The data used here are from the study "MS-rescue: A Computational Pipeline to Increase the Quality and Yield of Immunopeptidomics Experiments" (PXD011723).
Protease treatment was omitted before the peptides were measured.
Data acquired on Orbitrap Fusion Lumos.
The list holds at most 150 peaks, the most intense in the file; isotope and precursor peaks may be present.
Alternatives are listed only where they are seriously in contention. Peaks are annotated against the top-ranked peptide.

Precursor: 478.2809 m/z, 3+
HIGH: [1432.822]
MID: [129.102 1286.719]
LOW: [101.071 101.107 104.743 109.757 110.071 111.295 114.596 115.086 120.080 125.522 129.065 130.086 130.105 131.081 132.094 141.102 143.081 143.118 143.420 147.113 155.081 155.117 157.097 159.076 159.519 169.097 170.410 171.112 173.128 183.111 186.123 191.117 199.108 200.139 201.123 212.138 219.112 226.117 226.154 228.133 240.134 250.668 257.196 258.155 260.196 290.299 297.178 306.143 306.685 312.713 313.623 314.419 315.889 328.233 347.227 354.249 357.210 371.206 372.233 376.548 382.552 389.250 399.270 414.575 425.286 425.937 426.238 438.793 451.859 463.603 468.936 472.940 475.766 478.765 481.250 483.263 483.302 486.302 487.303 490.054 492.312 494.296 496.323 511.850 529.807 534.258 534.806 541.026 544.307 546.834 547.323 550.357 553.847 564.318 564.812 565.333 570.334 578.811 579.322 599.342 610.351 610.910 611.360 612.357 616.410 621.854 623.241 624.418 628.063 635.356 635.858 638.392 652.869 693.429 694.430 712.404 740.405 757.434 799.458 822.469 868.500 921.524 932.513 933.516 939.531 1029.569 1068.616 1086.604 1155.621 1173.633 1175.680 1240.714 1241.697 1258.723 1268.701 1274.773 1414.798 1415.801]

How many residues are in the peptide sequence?
A total of 12 residues.

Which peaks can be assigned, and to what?
y1 +K 147.113, y2 +L 260.196, y3 +S 347.227, y4 +F 494.296, y5 +A 565.333, y6 +K 693.429, y7 +E 822.469, y8++ +Q 475.766, y10 +PK 1175.680, b2 +TR 258.155, b4 +PK 483.302, b5 +Q 611.360, b6 +E 740.405, b7 +K 868.500, b8 +A 939.531, b9 +F 1086.604, b10 +S 1173.633, b11 +L 1286.719, y1-H2O 129.102, y1-NH3 130.086, y5-H2O 547.323, y8-H2O 932.513, b5-H2O++ 297.178, b7-NH3++ 426.238, b8-H2O 921.524, b10-H2O 1155.621, b10-NH3++ 578.811, b11-H2O 1268.701, b11-NH3++ 635.356, a6 712.404, a11 1258.723, p 1432.822, internal AFS 306.143, immonium Q 101.071, immonium K 101.107, immonium F 120.080, y1-H2O isotope 130.105, b11-NH3++ isotope 635.858, y6 isotope 694.430, y8-H2O isotope 933.516

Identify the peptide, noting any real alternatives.
- TRPKQEKAFSLK 0.99

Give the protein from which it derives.
Protein LYRIC (MTDH, Q86UE4), residues 480 to 491.

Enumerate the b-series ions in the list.
b2, b4, b5, b6, b7, b8, b9, b10 and b11.